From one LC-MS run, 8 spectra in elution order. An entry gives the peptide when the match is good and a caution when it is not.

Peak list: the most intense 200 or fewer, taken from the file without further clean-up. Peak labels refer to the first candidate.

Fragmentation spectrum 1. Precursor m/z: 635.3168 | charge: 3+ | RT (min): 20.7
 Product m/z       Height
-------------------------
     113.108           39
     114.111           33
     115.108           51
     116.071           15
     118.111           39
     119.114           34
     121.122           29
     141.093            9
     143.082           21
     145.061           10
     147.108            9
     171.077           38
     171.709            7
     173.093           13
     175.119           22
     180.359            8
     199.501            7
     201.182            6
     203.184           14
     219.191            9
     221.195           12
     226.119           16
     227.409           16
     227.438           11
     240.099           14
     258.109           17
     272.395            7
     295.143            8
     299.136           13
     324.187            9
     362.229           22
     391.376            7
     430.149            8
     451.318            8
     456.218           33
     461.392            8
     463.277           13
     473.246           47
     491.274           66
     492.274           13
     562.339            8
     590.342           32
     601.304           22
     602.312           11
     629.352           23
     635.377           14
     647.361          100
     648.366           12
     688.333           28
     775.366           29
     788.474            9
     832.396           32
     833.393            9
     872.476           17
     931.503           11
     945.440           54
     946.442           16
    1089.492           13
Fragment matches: 113.11 reporter, 114.11 reporter, 115.11 reporter, 118.11 reporter, 119.11 reporter, 121.12 reporter, 143.08 P[+15.9949]G-CO internal, 145.06 GS internal, 171.08 P[+15.9949]G internal, 175.12 y1, 226.12 GPA internal, 240.10 GSP[+15.9949]-H2O internal, 258.11 GSP[+15.9949] internal, 299.14 P[+15.9949]GQ internal, 362.23 b1, 456.22 y4-NH3, 463.28 a2, 473.25 y4, 491.27 b2, 492.27 b2 isotope, 562.34 a3, 590.34 b3, 601.30 y6, 602.31 y6 isotope, 629.35 b4-H2O, 647.36 b4, 648.37 b4 isotope, 688.33 y7, 775.37 y8, 832.40 y9, 833.39 y9 isotope, 872.48 b7, 945.44 y10, 946.44 y10 isotope, 1089.49 y12
Best match: [+304.2054]-GEVGPAGSP[+15.9949]GSSGAP[+15.9949]GQR 75%
Precursor neutral mass: 1902.929 Da

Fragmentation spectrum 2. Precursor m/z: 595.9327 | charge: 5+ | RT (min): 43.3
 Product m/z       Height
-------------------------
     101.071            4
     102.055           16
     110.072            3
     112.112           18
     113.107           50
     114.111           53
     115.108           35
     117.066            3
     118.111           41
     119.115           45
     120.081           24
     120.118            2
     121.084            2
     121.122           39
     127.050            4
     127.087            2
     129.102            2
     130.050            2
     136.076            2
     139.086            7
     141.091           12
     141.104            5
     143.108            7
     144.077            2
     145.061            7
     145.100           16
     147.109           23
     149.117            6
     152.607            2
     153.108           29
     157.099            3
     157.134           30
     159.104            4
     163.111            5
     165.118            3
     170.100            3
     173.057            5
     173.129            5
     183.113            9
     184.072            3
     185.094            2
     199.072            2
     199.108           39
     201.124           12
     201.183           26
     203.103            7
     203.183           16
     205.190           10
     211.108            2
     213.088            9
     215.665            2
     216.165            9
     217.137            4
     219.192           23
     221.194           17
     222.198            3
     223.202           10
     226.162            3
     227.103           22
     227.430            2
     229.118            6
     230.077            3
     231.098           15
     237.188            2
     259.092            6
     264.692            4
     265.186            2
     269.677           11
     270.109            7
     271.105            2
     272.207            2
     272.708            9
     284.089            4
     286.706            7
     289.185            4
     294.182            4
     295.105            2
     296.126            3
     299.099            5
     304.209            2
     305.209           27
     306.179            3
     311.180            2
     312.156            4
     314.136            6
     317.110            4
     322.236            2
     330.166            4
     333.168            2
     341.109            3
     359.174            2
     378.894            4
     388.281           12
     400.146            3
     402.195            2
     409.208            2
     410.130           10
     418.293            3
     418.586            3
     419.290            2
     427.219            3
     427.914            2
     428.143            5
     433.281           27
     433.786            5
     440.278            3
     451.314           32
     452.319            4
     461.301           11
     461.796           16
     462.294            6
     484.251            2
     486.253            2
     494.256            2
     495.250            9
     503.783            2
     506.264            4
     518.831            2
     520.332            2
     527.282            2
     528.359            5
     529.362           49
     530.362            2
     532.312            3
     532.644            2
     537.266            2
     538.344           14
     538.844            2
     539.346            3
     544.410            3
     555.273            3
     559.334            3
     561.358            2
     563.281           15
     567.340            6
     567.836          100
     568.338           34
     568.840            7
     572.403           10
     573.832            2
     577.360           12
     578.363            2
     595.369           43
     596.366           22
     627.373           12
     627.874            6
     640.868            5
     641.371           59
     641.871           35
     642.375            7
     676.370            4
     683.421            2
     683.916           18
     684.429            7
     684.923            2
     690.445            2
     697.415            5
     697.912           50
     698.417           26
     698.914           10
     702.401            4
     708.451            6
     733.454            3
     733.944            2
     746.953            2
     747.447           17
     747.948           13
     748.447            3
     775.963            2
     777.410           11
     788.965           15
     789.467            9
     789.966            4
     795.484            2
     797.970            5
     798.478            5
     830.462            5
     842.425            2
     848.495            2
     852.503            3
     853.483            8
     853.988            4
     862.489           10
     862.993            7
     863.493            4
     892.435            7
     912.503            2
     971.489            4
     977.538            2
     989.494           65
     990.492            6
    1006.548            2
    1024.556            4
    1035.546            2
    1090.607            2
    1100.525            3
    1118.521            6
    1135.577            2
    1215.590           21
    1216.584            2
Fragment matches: 101.07 imm(Q), 102.06 imm(E), 113.11 reporter, 114.11 reporter, 115.11 reporter, 118.11 reporter, 119.12 reporter, 120.12 reporter, 121.12 reporter, 226.16 y1(2+), 230.08 N[+0.9840]GG internal, 269.68 y2(2+), 289.19 y3-H2O(2+), 305.21 whole tag, 312.16 VTE-H2O internal, 330.17 VTE internal, 451.31 y1, 452.32 y1 isotope, 461.80 b3(2+), 462.29 b3(2+) isotope, 520.33 y2-H2O, 538.34 y2, 539.35 y2 isotope, 567.84 b5(2+), 568.34 b5(2+) isotope, 568.84 b5(2+) 2nd isotope, 577.36 y3-H2O, 578.36 y3-H2O isotope, 641.37 b6(2+), 641.87 b6(2+) isotope, 642.38 b6(2+) 2nd isotope, 690.45 y4-H2O, 697.91 b7(2+), 698.42 b7(2+) isotope, 698.91 b7(2+) 2nd isotope, 702.40 K[+304.2054]GPD internal, 708.45 y4, 747.45 b8(2+), 747.95 b8(2+) isotope, 748.45 b8(2+) 2nd isotope, 788.97 b9-H2O(2+), 789.47 b9-H2O(2+) isotope, 789.97 b9-H2O(2+) 2nd isotope, 795.48 y5, 797.97 b9(2+), 798.48 b9(2+) isotope, 852.50 y6, 853.48 b10-H2O(2+), 853.99 b10-H2O(2+) isotope, 862.49 b10(2+), 862.99 b10(2+) isotope, 863.49 b10(2+) 2nd isotope, 1006.55 y8-H2O, 1024.56 y8, 1135.58 y9-H2O
Best match: [+304.2054]-QK[+304.2054]GPDFLVTEVEN[+0.9840]GGSLGSK[+304.2054] 90%
Precursor neutral mass: 2974.627 Da

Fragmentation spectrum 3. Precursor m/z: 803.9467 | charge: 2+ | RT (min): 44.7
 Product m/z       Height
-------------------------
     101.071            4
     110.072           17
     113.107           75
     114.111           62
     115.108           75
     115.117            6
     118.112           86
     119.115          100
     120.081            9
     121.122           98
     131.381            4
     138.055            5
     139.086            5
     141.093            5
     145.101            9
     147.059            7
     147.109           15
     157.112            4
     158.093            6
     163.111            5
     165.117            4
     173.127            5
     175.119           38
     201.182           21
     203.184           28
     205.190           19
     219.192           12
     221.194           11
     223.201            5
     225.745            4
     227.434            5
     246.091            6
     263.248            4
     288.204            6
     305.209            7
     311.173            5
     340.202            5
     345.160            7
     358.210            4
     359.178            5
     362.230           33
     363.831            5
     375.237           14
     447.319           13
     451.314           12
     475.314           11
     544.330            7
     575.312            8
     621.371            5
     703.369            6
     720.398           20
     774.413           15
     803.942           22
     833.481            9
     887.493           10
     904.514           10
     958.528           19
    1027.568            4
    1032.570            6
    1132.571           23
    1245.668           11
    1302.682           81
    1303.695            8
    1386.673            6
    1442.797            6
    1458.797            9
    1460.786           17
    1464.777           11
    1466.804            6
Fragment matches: 101.07 imm(Q), 113.11 reporter, 114.11 reporter, 115.11 reporter, 115.12 reporter, 118.11 reporter, 119.12 reporter, 121.12 reporter, 158.09 y1-NH3, 175.12 y1, 246.09 C[+71.0371]A internal, 288.20 y2, 305.21 whole tag, 358.21 y3-NH3, 362.23 b1, 375.24 y3, 447.32 a2, 475.31 b2, 575.31 y5, 621.37 a3, 703.37 y6, 720.40 b4, 774.41 y7, 803.94 prec(2+), 833.48 b5, 887.49 y8, 904.51 b6, 958.53 y9, 1032.57 b7, 1132.57 y10, 1245.67 y11, 1302.68 b10-NH3, 1303.70 b10-NH3 isotope
Best match: [+304.2054]-GLC[+71.0371]AIAQAESLR 90%
Precursor neutral mass: 1605.879 Da

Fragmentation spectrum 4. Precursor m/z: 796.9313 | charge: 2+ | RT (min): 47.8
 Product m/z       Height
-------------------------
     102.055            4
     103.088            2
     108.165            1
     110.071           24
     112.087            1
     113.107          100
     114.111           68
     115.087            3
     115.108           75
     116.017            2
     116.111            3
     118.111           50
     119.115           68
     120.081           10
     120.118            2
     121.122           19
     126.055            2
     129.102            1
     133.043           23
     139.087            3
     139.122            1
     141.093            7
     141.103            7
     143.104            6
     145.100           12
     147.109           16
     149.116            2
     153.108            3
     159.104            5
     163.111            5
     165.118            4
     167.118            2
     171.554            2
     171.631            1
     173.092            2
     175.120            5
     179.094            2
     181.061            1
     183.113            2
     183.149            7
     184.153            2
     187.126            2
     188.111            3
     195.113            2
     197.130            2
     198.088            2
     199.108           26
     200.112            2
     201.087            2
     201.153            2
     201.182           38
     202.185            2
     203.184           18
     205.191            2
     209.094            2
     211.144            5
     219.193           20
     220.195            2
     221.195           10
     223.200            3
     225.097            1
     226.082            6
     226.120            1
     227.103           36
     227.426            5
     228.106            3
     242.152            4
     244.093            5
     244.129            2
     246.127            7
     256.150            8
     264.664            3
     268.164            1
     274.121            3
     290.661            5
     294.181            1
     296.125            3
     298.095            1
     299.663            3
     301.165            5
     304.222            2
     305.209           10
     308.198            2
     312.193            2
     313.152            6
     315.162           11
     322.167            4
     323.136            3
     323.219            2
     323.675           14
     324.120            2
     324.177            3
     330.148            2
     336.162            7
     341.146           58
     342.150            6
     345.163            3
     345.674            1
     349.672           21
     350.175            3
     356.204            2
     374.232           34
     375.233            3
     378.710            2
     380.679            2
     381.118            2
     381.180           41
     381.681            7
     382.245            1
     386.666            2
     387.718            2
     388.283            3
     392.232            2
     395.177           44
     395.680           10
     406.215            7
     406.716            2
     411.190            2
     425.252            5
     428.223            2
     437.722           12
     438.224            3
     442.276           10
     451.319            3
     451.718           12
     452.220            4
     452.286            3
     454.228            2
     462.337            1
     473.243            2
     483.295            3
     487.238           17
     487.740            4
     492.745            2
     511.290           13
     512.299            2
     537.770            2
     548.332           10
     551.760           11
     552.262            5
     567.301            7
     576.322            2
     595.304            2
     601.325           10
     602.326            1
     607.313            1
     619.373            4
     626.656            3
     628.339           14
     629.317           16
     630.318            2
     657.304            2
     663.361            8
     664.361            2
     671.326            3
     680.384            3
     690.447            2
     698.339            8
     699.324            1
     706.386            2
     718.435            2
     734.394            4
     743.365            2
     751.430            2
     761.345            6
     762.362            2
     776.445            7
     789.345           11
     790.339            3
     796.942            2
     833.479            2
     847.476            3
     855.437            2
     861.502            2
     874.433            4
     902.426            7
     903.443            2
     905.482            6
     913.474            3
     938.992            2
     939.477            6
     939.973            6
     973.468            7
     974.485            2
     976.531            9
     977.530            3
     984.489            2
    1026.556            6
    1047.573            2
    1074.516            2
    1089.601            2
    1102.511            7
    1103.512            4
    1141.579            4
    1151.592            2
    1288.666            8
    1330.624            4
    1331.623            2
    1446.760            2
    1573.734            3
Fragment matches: 102.06 imm(E), 112.09 imm(R-NH3), 113.11 reporter, 114.11 reporter, 115.11 reporter, 116.11 reporter, 118.11 reporter, 119.12 reporter, 120.12 reporter, 121.12 reporter, 175.12 y1, 425.25 y4-NH3, 442.28 y4, 452.29 b1, 567.30 b2, 628.34 y6, 680.38 b3, 743.37 y7, 751.43 b4, 913.47 y9, 1026.56 y10, 1141.58 y11, 1151.59 b8
Best match: [+304.2054]-FDIAVDGEPLGR 85%
Precursor neutral mass: 1591.848 Da

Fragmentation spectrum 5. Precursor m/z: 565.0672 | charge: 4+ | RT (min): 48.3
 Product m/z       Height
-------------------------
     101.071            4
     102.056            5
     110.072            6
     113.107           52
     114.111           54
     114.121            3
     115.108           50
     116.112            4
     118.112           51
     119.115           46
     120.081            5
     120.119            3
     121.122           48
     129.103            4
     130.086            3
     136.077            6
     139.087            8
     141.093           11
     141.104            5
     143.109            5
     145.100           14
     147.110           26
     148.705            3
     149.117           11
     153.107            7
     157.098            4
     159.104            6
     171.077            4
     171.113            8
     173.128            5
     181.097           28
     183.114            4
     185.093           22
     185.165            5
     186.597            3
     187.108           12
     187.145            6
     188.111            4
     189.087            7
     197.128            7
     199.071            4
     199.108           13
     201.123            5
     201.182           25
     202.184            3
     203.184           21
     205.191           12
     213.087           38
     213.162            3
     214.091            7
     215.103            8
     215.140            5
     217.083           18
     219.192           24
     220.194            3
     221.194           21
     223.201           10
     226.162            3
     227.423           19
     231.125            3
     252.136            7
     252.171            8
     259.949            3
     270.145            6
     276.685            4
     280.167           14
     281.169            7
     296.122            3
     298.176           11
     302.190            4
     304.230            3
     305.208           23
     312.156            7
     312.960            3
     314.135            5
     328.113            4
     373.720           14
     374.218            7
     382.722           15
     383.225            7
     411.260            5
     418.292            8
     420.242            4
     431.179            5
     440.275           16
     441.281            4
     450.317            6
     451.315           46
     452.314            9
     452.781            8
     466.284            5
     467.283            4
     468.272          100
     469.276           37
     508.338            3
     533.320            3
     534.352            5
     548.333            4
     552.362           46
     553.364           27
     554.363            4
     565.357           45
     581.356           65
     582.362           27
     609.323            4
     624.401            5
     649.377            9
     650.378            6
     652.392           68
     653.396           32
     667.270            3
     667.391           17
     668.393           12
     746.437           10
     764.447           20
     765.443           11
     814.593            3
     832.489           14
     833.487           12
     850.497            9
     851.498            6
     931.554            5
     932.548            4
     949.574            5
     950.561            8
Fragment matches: 113.11 reporter, 114.11 reporter, 114.12 reporter, 115.11 reporter, 116.11 reporter, 118.11 reporter, 119.12 reporter, 120.12 reporter, 121.12 reporter, 136.08 imm(Y), 171.11 PT-CO internal, 173.13 TV-CO internal, 181.10 PT-H2O internal, 185.09 DP-CO internal, 187.11 DV-CO internal, 188.11 DV-CO internal isotope, 189.09 TD-CO internal, 199.07 TD-H2O internal, 199.11 PT internal, 201.12 TV internal, 213.09 DP internal, 214.09 DP internal isotope, 215.10 DV internal, 217.08 TD internal, 226.16 y1(2+), 270.15 APT internal, 276.69 y2(2+), 296.12 PDT-H2O internal, 298.18 PTV internal, 305.21 whole tag, 312.16 VDP internal, 314.14 PDT internal, 328.11 DPD internal, 373.72 y4-H2O(2+), 374.22 y4-H2O(2+) isotope, 382.72 y4(2+), 383.23 IAPT internal, 411.26 PTVL internal, 440.28 a1, 441.28 a1 isotope, 451.32 y1, 452.31 y1 isotope, 468.27 b1, 469.28 b1 isotope, 534.35 y2-H2O, 552.36 y2, 553.36 y2 isotope, 554.36 y2 2nd isotope, 581.36 b2, 582.36 b2 isotope, 624.40 a3, 649.38 y3-H2O, 650.38 y3-H2O isotope, 652.39 b3, 653.40 b3 isotope, 667.39 y3, 668.39 y3 isotope, 746.44 y4-H2O, 764.45 y4, 765.44 y4 isotope, 832.49 b5-H2O, 833.49 b5-H2O isotope, 850.50 b5, 851.50 b5 isotope, 931.55 b6-H2O, 949.57 b6
Best match: [+304.2054]-YIAPTVLTDVDPDTK[+304.2054] picked at isotope +1 99%
Precursor neutral mass: 2256.240 Da (M+1 peak)

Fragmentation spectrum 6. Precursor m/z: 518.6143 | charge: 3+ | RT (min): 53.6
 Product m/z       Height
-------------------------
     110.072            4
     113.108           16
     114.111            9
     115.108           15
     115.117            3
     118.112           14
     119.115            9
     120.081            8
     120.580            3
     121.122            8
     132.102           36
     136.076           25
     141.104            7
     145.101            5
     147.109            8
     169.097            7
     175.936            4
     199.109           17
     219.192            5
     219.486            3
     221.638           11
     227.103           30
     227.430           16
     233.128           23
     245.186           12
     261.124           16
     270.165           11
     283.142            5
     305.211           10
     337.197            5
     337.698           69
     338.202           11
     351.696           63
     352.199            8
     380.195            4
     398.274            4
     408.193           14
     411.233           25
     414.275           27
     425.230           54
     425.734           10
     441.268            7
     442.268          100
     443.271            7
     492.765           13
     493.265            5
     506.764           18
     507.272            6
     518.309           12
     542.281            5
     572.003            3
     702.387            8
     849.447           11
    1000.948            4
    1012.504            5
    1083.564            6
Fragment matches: 110.07 imm(H), 113.11 reporter, 114.11 reporter, 115.11 reporter, 115.12 reporter, 118.11 reporter, 119.12 reporter, 121.12 reporter, 132.10 y1, 136.08 imm(Y), 169.10 AP internal, 199.11 PE-CO internal, 221.64 b1(2+), 227.10 PE internal, 233.13 PY-CO internal, 245.19 y2, 261.12 PY internal, 270.17 b2(2+), 305.21 whole tag, 351.70 b3(2+), 352.20 b3(2+) isotope, 408.19 PYF internal, 414.28 a1, 425.23 b4(2+), 425.73 b4(2+) isotope, 442.27 b1, 443.27 b1 isotope, 506.76 b5(2+), 542.28 b6(2+), 702.39 b3, 849.45 b4, 1012.50 b5, 1083.56 b6
Best match: [+304.2054]-HPYFYAPELL 99%
Precursor neutral mass: 1552.821 Da

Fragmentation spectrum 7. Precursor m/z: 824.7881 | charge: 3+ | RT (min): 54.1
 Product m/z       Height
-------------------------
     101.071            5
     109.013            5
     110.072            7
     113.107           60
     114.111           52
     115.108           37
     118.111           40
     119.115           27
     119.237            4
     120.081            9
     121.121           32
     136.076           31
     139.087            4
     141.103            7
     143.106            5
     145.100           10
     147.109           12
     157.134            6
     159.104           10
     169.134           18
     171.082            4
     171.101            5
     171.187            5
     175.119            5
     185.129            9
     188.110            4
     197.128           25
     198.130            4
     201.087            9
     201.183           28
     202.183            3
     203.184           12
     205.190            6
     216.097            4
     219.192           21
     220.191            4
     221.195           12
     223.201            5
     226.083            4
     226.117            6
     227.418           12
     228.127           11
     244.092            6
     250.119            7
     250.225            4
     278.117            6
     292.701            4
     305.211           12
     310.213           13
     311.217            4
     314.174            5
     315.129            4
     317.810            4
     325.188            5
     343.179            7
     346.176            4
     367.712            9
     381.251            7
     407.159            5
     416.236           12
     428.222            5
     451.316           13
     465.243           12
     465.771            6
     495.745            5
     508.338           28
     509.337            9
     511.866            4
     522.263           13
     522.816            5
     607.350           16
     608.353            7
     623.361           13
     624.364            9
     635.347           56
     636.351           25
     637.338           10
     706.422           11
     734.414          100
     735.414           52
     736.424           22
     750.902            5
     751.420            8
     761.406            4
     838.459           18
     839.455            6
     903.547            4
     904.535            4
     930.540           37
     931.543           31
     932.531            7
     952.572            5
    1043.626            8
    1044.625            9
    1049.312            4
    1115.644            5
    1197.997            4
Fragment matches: 101.07 imm(Q), 113.11 reporter, 114.11 reporter, 115.11 reporter, 118.11 reporter, 119.12 reporter, 121.12 reporter, 136.08 imm(Y), 157.13 LA-CO internal, 169.13 VP-CO internal, 185.13 LA internal, 197.13 VP internal, 198.13 VP internal isotope, 201.09 AE internal, 216.10 SQ internal, 226.08 EN-H2O internal, 244.09 EN internal, 305.21 whole tag, 310.21 LVP internal, 311.22 LVP internal isotope, 315.13 AEN internal, 381.25 PVLA internal, 451.32 y1, 465.24 b1, 508.34 y2, 509.34 y2 isotope, 522.26 b2, 607.35 a3, 608.35 a3 isotope, 623.36 y3, 624.36 y3 isotope, 635.35 b3, 636.35 b3 isotope, 706.42 a4, 734.41 b4, 735.41 b4 isotope, 736.42 b4 2nd isotope, 751.42 y4, 838.46 y5, 839.46 y5 isotope, 930.54 b6, 931.54 b6 isotope, 1043.63 b7, 1044.63 b7 isotope
Best match: [+304.2054]-C[+57.0215]GLVPVLAENYLSQDGK[+304.2054] picked at isotope +1 95%; else [+304.2054]-C[+57.0215]GLVPVLAEN[+0.9840]YLSQDGK[+304.2054] 5%
Either deamidation, or the instrument picked a heavier isotope.
Precursor neutral mass: 2471.342 Da (M+1 peak)

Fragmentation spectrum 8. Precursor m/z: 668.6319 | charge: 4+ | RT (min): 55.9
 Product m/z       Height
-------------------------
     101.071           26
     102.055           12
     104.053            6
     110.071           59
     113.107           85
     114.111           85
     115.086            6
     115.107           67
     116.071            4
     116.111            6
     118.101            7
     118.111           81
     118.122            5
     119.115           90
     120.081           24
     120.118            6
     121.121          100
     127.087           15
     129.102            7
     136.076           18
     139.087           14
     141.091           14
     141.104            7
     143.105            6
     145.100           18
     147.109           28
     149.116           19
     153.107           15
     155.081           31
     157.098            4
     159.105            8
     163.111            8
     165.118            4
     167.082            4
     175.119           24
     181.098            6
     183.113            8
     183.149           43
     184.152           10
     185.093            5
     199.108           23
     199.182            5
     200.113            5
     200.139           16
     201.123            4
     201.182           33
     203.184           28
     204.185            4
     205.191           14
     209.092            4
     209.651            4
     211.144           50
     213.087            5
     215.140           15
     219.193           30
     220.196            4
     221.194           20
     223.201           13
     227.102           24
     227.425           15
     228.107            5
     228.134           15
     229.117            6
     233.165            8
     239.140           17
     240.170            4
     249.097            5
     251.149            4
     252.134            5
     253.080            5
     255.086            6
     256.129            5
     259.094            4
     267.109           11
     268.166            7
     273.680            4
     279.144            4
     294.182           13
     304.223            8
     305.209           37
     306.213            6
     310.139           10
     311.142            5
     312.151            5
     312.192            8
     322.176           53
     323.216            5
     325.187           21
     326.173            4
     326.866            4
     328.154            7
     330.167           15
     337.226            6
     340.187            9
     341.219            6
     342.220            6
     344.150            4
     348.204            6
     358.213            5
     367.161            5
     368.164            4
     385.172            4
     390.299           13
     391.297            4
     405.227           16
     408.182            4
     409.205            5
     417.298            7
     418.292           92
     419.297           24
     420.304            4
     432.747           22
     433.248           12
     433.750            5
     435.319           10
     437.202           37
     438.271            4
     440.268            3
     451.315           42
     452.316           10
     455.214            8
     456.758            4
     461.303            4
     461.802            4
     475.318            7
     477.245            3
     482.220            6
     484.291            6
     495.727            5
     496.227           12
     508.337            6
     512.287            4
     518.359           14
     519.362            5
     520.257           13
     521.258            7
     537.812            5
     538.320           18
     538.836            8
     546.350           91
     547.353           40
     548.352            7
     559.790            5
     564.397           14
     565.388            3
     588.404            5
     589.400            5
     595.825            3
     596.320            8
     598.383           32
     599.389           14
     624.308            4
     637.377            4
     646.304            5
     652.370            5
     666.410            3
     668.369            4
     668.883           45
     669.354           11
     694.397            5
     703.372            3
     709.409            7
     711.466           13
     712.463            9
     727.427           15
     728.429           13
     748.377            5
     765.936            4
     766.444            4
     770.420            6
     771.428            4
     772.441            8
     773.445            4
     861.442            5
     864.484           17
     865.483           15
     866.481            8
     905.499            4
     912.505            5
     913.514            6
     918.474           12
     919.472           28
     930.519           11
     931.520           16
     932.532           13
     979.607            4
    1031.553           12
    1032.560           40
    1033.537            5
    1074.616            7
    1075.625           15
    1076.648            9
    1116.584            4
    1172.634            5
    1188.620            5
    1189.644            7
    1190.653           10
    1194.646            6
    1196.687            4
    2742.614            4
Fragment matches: 101.07 imm(Q), 102.06 imm(E), 110.07 imm(H), 113.11 reporter, 114.11 reporter, 115.11 reporter, 116.11 reporter, 118.10 reporter, 118.11 reporter, 118.12 reporter, 119.12 reporter, 120.12 reporter, 121.12 reporter, 256.13 TGP internal, 268.17 GPL internal, 305.21 whole tag, 306.21 whole tag isotope, 325.19 PLN internal, 385.17 PETG internal, 390.30 a1, 418.29 b1, 419.30 b1 isotope, 420.30 b1 2nd isotope, 432.75 y4(2+), 433.25 y4(2+) isotope, 433.75 y4(2+) 2nd isotope, 438.27 PLNL internal, 451.32 y1, 452.32 y1 isotope, 477.25 PIHE internal, 482.22 PETGP internal, 518.36 a2, 519.36 a2 isotope, 537.81 y6(2+), 546.35 b2, 547.35 b2 isotope, 548.35 b2 2nd isotope, 598.38 y2, 599.39 y2 isotope, 624.31 PIHEF internal, 709.41 y3-H2O, 727.43 y3, 728.43 y3 isotope, 772.44 b4, 773.45 b4 isotope, 864.48 y4, 865.48 y4 isotope, 866.48 y4 2nd isotope, 912.51 b6-H2O, 913.51 b6-H2O isotope, 930.52 b6, 931.52 b6 isotope, 1074.62 y6, 1075.63 y6 isotope, 1189.64 y7, 1190.65 y7 isotope
Best match: [+304.2054]-LQPETGPLNLIDPIHEFK[+304.2054] picked at isotope +2 90%; else [+304.2054]-LQPETGPLN[+0.9840]LIDPIHEFK[+304.2054] picked at isotope +1 10%
Either deamidation, or the instrument picked a heavier isotope.
Precursor neutral mass: 2670.498 Da (M+2 peak)

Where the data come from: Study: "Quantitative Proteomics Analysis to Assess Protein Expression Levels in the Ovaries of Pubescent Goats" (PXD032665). Organism: Capra hircus. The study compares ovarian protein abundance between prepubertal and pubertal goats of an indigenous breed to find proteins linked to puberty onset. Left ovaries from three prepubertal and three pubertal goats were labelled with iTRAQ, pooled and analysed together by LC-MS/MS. Recorded for this sample: strain: Anhui white goat; material: ovary; itraq mix: prepubertal and pubertal ovaries. The peptides come from proteins digested with trypsin. Instrument of acquisition: Q Exactive HF.